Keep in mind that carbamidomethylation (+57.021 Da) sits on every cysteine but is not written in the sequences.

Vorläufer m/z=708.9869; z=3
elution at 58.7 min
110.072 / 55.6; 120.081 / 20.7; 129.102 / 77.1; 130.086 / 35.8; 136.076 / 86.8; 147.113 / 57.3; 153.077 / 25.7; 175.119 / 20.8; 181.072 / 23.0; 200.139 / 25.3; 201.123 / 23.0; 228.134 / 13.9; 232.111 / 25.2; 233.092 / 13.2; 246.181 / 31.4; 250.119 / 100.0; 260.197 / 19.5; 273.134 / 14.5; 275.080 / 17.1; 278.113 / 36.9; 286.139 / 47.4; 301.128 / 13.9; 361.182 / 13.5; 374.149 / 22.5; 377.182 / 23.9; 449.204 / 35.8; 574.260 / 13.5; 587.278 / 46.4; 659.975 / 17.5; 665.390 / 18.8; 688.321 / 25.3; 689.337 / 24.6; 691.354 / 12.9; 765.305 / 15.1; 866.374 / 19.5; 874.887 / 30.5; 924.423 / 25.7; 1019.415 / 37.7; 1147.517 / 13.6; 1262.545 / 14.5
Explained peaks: 136.076 -> Imm-Y; 175.119 -> y1; 250.119 -> a2; 275.080 -> internal NC; 278.113 -> b2; 361.182 -> y3; 374.149 -> internal VNC; 377.182 -> b3; 574.260 -> y10(2+); 587.278 -> y5; 688.321 -> y6; 866.374 -> y15-17(2+); 874.887 -> y15(2+); 924.423 -> y16(2+); 1019.415 -> y9; 1147.517 -> y10; 1262.545 -> y11
Best match: NYVNCVLDKGNCTPEGER (prob. 99%)
Formula: C86H137N27O32S2
Theoretical neutral mass: 2123.9364 Da
Error: +1.1 ppm
Intensity explained: 46%
Bonds covered: 9 of 17
Observed mass: 2123.939 Da
Order not shown by the fragments: N1-Y2, N4-L7, G10-C12, P14-E15, G16-E17

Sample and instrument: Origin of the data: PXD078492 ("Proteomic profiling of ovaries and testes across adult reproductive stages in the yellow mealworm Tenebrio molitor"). Biological source: Tenebrio molitor. Recorded for this sample: material: ovary; time: 1 days post-eclosion. The peptides result from digestion with trypsin. The peptide ions were fragmented by HCD; the mass spectrometer was Q Exactive HF.